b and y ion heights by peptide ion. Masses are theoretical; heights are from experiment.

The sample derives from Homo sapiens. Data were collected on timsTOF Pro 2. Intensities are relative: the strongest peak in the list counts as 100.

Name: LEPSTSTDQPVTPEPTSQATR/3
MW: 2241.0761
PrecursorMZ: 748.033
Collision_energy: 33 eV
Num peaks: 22
243.134 15 b2
380.701 49 y7²⁺
475.262 30 y4
493.749 100 y9²⁺
528.266 36 b5
544.273 44 y10²⁺
562.294 37 y5
615.298 35 b6
642.333 25 y12²⁺
663.342 51 y6
760.395 42 y7
831.373 18 b8
889.437 18 y8
959.432 29 b9
986.490 78 y9
1000.482 42 y19²⁺
1056.484 32 b10
1087.538 38 y10
1155.553 34 b11
1256.600 15 b12
1283.659 24 y12
1482.696 8 b14

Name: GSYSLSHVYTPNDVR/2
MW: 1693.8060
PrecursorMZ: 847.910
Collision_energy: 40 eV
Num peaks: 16
274.187 76 y2
308.124 18 b3
395.156 70 b4
503.257 97 y4
508.240 77 b5
595.272 77 b6
600.310 59 y5
701.358 67 y6
732.331 51 b7
831.400 97 b8
864.421 100 y7
963.489 85 y8
994.463 76 b9
1095.510 61 b10
1100.548 29 y9
1187.580 63 y10

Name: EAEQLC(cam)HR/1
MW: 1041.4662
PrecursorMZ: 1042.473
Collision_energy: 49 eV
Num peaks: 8
330.130 51 b3
458.188 54 b4
472.209 41 y3
571.272 62 b5
585.293 67 y4
713.351 55 y5
842.394 100 y6
913.431 44 y7

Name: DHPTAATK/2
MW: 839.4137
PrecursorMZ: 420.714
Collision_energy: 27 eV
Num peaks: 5
319.198 28 y3
390.235 40 y4
491.282 41 y5
588.335 100 y6
593.268 9 b6

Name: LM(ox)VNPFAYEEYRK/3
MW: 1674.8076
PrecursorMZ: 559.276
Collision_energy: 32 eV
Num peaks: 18
261.127 42 b2
362.685 41 y5²⁺
444.217 48 y6²⁺
466.277 41 y3
474.238 61 b4
479.735 20 y7²⁺
571.291 28 b5
595.320 40 y4
601.796 100 y9²⁺
658.817 76 y10²⁺
708.351 7 y11²⁺
724.362 90 y5
765.358 35 b12²⁺
781.869 42 y12²⁺
789.396 30 b7
887.426 73 y6
958.463 26 y7
1105.531 7 y8

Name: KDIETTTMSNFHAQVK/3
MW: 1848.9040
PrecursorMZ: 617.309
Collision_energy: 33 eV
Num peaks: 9
445.277 100 y4
486.256 45 b4
582.336 37 y5
729.404 39 y6
747.356 68 y13²⁺
789.399 32 b7
843.447 31 y7
930.479 54 y8
1061.520 32 y9

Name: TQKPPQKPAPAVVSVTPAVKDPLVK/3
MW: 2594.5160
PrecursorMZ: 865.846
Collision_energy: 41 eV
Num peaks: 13
455.261 88 b4
456.318 44 y4
534.327 99 y10²⁺
572.827 100 b11²⁺
622.362 25 b12²⁺
671.896 70 b13²⁺
715.412 94 b14²⁺
815.470 82 b16²⁺
869.545 57 y8
958.583 89 y19²⁺
966.598 77 y9
976.557 20 b9
1166.714 21 y11

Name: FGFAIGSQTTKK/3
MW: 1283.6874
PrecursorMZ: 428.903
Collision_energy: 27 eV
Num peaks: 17
205.097 31 b2
275.208 36 y2
346.701 46 y6²⁺
352.166 34 b3
375.211 32 y7²⁺
376.255 64 y3
423.203 33 b4
431.753 34 y8²⁺
467.272 28 y9²⁺
477.303 74 y4
536.287 22 b5
569.317 23 y11²⁺
605.362 35 y5
692.394 44 y6
749.415 100 y7
862.499 18 y8
933.536 17 y9

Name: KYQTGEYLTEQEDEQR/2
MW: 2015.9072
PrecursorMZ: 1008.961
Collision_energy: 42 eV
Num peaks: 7
292.166 78 b2
420.224 84 b3
432.220 88 y3
933.391 100 y7
1034.438 68 y8
1147.523 72 y9
1213.574 89 b10

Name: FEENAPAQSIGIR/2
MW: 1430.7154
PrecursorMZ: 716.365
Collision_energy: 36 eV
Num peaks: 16
277.118 46 b2
345.224 26 y3
406.161 47 b3
520.204 40 b4
545.341 37 y5
591.241 41 b5
673.399 37 y6
744.436 38 y7
759.331 36 b7
841.489 100 y8
887.389 36 b8
912.526 64 y9
1026.569 33 y10
1087.505 21 b10
1144.527 18 b11
1155.612 20 y11